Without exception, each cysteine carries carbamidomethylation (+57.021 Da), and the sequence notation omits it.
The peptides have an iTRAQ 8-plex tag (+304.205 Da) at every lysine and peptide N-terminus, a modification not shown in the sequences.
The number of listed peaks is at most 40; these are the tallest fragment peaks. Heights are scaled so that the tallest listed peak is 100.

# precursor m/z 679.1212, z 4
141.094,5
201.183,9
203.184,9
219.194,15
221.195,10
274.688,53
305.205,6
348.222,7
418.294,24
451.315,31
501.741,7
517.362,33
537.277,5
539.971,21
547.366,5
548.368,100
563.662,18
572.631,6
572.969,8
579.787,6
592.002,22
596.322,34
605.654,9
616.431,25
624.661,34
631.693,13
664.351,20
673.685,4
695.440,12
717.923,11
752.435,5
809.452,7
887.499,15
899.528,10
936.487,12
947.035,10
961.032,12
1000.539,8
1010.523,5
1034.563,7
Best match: none found
Neutral mass: 2712.456 Da

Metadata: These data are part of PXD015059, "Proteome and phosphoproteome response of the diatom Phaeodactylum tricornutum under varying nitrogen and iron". The biological source of the sample is Phaeodactylum tricornutum. Experimental condition: material: cells; fraction: fraction 1. The instrument was LTQ Orbitrap Velos.